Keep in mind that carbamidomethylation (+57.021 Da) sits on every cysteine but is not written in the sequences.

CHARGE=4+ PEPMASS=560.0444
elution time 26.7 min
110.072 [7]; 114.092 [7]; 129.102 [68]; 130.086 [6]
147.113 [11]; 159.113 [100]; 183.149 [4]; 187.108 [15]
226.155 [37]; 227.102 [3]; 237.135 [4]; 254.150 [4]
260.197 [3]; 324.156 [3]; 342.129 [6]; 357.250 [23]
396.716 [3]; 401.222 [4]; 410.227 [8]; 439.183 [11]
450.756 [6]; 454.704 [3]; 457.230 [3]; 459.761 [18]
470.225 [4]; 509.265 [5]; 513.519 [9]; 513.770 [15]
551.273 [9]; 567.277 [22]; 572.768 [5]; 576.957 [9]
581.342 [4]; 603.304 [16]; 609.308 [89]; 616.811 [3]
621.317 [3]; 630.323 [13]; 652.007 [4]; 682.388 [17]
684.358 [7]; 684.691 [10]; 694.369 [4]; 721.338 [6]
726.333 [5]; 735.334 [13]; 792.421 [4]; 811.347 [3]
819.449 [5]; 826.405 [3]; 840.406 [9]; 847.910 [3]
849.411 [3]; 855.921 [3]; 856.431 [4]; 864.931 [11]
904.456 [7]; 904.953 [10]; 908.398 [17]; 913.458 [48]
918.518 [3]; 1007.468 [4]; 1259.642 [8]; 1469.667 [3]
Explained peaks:
147.113,y1 +K
260.197,y2 +L
357.250,y3 +P
581.342,y5 +SH
682.388,y6 +T
819.449,y7 +H
410.227,y7++
918.518,y8 +V
459.761,y8++
1259.642,y11 +PED
630.323,y11++
694.369,y12++ +K
864.931,y15++ +PED
576.957,y15+++
913.458,y16++ +P
609.308,y16+++
652.007,y17+++ +K
684.358,y18+++ +P
513.519,y18++++
187.108,b2 +SV
129.102,y1-H2O
130.086,y1-NH3
401.222,y7-H2O++
450.756,y8-H2O++
621.317,y11-H2O++
855.921,y15-H2O++
904.456,y16-H2O++
904.953,y16-NH3++
159.113,a2
226.155,internal-PK
227.102,internal-PE
237.135,internal-VH
324.156,internal-PPE
342.129,internal-PED
439.183,internal-PPED
470.225,internal-PEDK
567.277,internal-PPEDK
110.072,imm H
513.770,y18++++ isotope
684.691,y18+++ isotope
Possible identities:
- SVPKPPEDKPEDVHTSHPLK	firm
Modifications: none
Elemental formula: C99H157N27O32
Mass error: -0.1 ppm
Protein match: RNA-binding protein 48 (RBM48, Q5RL73)
Organism: Homo sapiens
Measured neutral mass: 2236.148 Da

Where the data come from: The biological material was derived from Homo sapiens. Fragmented by HCD.